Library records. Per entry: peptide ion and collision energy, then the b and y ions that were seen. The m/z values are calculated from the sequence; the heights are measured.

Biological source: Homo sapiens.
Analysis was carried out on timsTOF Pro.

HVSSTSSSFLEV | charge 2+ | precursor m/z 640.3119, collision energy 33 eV
1. 247.129   60 (y2)
2. 512.246   91 (b5)
3. 599.278   76 (b6)
4. 686.310   100 (b7)
5. 773.342   60 (b8)
6. 920.411   54 (b9)
7. 1033.495   29 (b10)
8. 1162.537   24 (b11)

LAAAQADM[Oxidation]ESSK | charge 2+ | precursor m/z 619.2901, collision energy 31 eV
1. 450.219   59 (y4)
2. 712.282   44 (y6)
3. 783.319   100 (y7)
4. 911.378   73 (y8)
5. 1053.452   88 (y10)
6. 1091.467   36 (b11)

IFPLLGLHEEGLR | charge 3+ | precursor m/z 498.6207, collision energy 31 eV
1. 370.688   100 (y6²⁺)
2. 455.741   82 (y8²⁺)
3. 474.267   76 (y4)
4. 512.283   75 (y9²⁺)
5. 568.825   70 (y10²⁺)
6. 603.310   32 (y5)
7. 740.369   47 (y6)
8. 853.453   57 (y7)
9. 910.474   87 (y8)
10. 1023.558   24 (y9)
11. 1136.642   29 (y10)

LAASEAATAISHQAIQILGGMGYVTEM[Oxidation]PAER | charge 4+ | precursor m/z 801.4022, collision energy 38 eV
1. 304.162   66 (y2)
2. 343.198   64 (b4)
3. 375.199   90 (y3)
4. 472.240   65 (b5)
5. 472.251   43 (y4)
6. 543.277   63 (b6)
7. 619.287   62 (y5)
8. 661.839   100 (b14²⁺)
9. 718.381   65 (b15²⁺)
10. 748.329   47 (y6)
11. 782.410   92 (b16²⁺)
12. 786.399   85 (b9)
13. 838.952   61 (b17²⁺)
14. 849.377   53 (y7)
15. 948.445   70 (y8)
16. 1168.530   22 (y10)

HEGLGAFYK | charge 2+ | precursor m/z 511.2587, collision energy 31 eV
1. 267.109   60 (b2)
2. 310.176   55 (y2)
3. 324.130   21 (b3)
4. 437.214   13 (b4)
5. 457.245   35 (y3)
6. 494.236   39 (b5)
7. 528.282   7 (y4)
8. 565.273   30 (b6)
9. 585.303   29 (y5)
10. 698.387   19 (y6)
11. 712.341   20 (b7)
12. 755.409   100 (y7)
13. 875.405   35 (b8)
14. 884.451   42 (y8)

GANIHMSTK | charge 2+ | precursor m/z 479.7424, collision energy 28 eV
1. 335.193   73 (y3)
2. 466.233   39 (y4)
3. 603.292   92 (y5)
4. 624.292   99 (b6)
5. 711.324   100 (b7)
6. 716.376   60 (y6)
7. 830.419   54 (y7)

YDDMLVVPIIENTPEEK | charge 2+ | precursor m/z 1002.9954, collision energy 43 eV
1. 394.124   100 (b3)
2. 502.251   34 (y4)
3. 525.165   33 (b4)
4. 638.249   60 (b5)
5. 717.341   47 (y6)
6. 737.317   58 (b6)
7. 836.386   38 (b7)
8. 846.384   46 (y7)
9. 1046.523   27 (b9)
10. 1169.605   70 (y10)
11. 1268.673   11 (y11)
12. 1367.742   29 (y12)
13. 1480.826   6 (y13)

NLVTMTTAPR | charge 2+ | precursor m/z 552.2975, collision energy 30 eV
1. 228.134   84 (b2)
2. 327.203   22 (b3)
3. 343.209   23 (y3)
4. 444.257   34 (y4)
5. 545.304   75 (y5)
6. 559.291   31 (b5)
7. 676.345   34 (y6)
8. 777.392   49 (y7)
9. 876.461   100 (y8)

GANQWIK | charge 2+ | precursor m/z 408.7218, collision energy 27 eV
1. 243.109   68 (b3)
2. 260.197   70 (y2)
3. 371.167   42 (b4)
4. 446.276   32 (y3)
5. 574.335   42 (y4)
6. 688.378   100 (y5)

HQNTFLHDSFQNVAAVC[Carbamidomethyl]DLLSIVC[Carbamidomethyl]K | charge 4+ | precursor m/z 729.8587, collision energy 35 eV
1. 307.143   67 (y2)
2. 380.168   50 (b3)
3. 406.212   46 (y3)
4. 540.747   67 (b9²⁺)
5. 606.328   57 (y5)
6. 678.310   38 (b11²⁺)
7. 719.412   56 (y6)
8. 735.331   74 (b12²⁺)
9. 741.368   60 (b6)
10. 784.866   87 (b13²⁺)
11. 832.496   33 (y7)
12. 855.903   100 (b15²⁺)
13. 878.427   52 (b7)
14. 947.523   26 (y8)
15. 1042.966   77 (b18²⁺)
16. 1107.554   34 (y9)
17. 1206.622   76 (y10)

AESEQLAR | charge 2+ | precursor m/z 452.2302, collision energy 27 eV
1. 288.119   28 (b3)
2. 359.240   64 (y3)
3. 487.299   97 (y4)
4. 616.341   54 (y5)
5. 658.304   36 (b6)
6. 703.373   100 (y6)
7. 832.416   29 (y7)